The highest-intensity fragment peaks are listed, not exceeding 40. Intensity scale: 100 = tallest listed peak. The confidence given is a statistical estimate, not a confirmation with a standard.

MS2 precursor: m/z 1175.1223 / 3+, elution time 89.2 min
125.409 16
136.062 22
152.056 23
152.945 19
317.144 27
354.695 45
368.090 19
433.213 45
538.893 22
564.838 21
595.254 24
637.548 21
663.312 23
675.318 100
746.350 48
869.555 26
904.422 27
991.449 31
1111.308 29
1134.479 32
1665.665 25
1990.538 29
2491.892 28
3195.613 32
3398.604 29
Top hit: RGS(ph)DAS(ph)DFDLLETQSAC(cam)SDTSESSAAGGQGNSR (low)
Precursor neutral mass: 3522.345 Da
Peak identities: y_7 675.318, y_8 746.350, y_4 433.213, y_11 991.449, b_9 1111.308, y_10 904.422, int TQS 317.144

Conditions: The sample was sourced from Homo sapiens. The study asks how bone marrow adipocytes change the signalling of acute lymphoblastic leukaemia cells. Nalm-6 cells were co-cultured with 3T3-L1 adipocytes or pre-adipocytes for 24 or 72 h, then profiled by label-free phosphoproteomics. There were two biological replicates per condition, each injected twice. Conditions of this sample: strain: Nalm-6; material: leukaemia cells isolated from co-culture; health: acute lymphoblastic leukaemia; medium: RPMI 1640 with 10% FBS; extract: phosphopeptides (TiO2 enrichment). The protein sample was treated with trypsin for digestion. The data come from Q Exactive.